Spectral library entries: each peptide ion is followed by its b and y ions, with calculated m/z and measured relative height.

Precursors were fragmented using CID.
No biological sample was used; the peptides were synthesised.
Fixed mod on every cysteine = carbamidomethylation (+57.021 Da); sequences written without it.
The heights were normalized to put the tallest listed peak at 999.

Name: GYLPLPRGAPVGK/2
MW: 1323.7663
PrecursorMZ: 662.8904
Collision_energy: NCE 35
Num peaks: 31
204.13 20 y_2
221.09 65 b_2
264.66 1 y_6++
303.20 7 y_3
334.18 39 b_3
391.24 17 y_8++
399.24 2 b_7++
400.26 54 y_4
431.23 31 b_4
463.27 7 b_9++
471.29 15 y_5
496.31 999 y_10++
511.79 10 b_10++
528.31 13 y_6
544.31 37 b_5
552.85 251 y_11++
561.33 38 b_11++
589.84 27 b_12++
634.38 97 y_12++
641.37 29 b_6
684.42 5 y_7
781.47 157 y_8
797.47 17 b_7
854.49 13 b_8
894.55 40 y_9
925.53 100 b_9
991.60 603 y_10
1022.58 7 b_10
1104.69 20 y_11
1121.65 100 b_11
1178.67 51 b_12

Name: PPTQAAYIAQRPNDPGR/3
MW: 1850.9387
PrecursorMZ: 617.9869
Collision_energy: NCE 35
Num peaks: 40
175.12 5 y_1
195.11 2 b_2
232.14 1 y_2
296.16 2 b_3
328.16 2 y_6++
329.19 258 y_3
406.21 2 y_7++
424.22 6 b_4
444.22 3 y_4
470.24 3 y_8++
495.26 6 b_5
505.76 4 y_9++
558.26 6 y_5
562.30 5 y_10++
566.29 9 b_6
599.32 47 b_11++
643.83 4 y_11++
647.85 3 b_12++
655.32 7 y_6
679.35 8 y_12++
704.87 5 b_13++
714.87 21 y_13++
729.36 8 b_7
762.38 999 b_14++
778.90 22 y_14++
810.91 2 b_15++
811.42 2 y_7
829.42 24 y_15++
839.42 8 b_16++
842.44 7 b_8
877.95 18 y_16++
913.48 3 b_9
939.48 1 y_8
1010.51 1 y_9
1041.54 1 b_10
1123.60 1 y_10
1197.64 1 b_11
1286.66 1 y_11
1357.70 1 y_12
1428.73 1 y_13

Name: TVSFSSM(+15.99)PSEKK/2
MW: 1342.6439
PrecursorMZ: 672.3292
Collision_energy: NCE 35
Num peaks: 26
201.12 36 b_2
275.21 70 y_2
288.16 37 b_3
368.19 1 y_6++
404.25 20 y_3
411.70 2 y_7++
435.22 15 b_4
455.22 33 y_8++
491.28 13 y_4
522.26 23 b_5
528.76 78 y_9++
572.27 999 y_10++
588.34 300 y_5
599.28 5 b_11++
609.29 21 b_6
621.81 36 y_11++
735.37 65 y_6
756.32 38 b_7
822.40 161 y_7
853.38 3 b_8
909.43 223 y_8
940.41 12 b_9
1056.50 102 y_9
1069.45 55 b_10
1143.54 350 y_10
1197.55 41 b_11

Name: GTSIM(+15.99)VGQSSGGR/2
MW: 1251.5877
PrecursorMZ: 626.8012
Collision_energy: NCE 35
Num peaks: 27
175.12 1 y_1
232.14 31 y_2
246.11 11 b_3
289.16 132 y_3
296.15 28 y_6++
359.19 47 b_4
374.19 3 y_8++
376.19 204 y_4
447.71 105 y_9++
463.23 380 y_5
504.25 203 y_10++
506.23 90 b_5
547.77 228 y_11++
591.28 181 y_6
598.29 43 y_12++
605.30 324 b_6
648.31 999 y_7
662.32 51 b_7
747.37 543 y_8
790.38 144 b_8
877.41 107 b_9
894.41 765 y_9
964.44 77 b_10
1007.49 54 y_10
1021.46 23 b_11
1078.48 23 b_12
1094.53 31 y_11

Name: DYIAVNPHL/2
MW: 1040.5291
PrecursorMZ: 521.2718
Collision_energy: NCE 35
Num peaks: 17
240.63 8 y_4++
269.16 140 y_2
279.10 374 b_2
290.17 4 y_5++
366.21 175 y_3
382.23 193 y_7++
392.18 477 b_3
455.72 870 b_8++
463.22 489 b_4
480.26 617 y_4
562.29 453 b_5
579.32 615 y_5
650.36 999 y_6
676.33 83 b_6
763.45 401 y_7
910.44 160 b_8
926.51 8 y_8